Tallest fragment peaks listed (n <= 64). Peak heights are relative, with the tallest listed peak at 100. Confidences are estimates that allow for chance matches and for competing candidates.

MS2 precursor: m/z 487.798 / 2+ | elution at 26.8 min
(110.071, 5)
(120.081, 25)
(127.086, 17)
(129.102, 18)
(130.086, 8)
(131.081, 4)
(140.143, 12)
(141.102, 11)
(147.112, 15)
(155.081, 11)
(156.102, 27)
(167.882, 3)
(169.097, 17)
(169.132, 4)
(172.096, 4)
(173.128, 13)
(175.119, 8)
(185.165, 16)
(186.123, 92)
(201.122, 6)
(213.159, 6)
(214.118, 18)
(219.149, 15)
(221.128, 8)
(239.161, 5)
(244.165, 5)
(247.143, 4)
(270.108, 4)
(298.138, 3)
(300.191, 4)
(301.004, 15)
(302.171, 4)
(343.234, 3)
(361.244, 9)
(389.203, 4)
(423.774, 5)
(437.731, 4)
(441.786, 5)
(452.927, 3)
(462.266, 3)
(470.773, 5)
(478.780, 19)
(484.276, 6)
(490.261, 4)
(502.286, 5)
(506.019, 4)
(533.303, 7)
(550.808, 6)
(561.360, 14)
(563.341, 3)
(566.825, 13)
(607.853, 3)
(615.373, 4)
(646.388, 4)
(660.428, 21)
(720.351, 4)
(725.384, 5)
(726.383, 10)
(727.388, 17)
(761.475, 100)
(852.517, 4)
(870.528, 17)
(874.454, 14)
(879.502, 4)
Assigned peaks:
147.112	y1 +K
361.244	y3 +TI
561.360	y4 +K[Lactyl]
660.428	y5 +V
761.475	y6 +T
214.118	b2 +NV
129.102	y1-H2O
130.086	y1-NH3
343.234	y3-H2O
298.138	b3-NH3
186.123	a2
300.191	VTV internal
502.286	TVK[Lactyl]T internal
Hits:
#1 NVTVK[Lactyl]TIK (high, 90%)
Chemical formula: C43H79N11O14
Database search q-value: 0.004
Residues whose order the peaks leave open: N1-V2, T6-I7

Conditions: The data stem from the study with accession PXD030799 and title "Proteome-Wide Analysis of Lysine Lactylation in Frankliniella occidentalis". The origin of the sample is Frankliniella sp. BIOUG14947-G11. Sample conditions: material: whole insect; extract: anti-lactyllysine immunoaffinity enrichment. The sample was digested using trypsin. MS instrument: Q Exactive HF | fragmentation: HCD.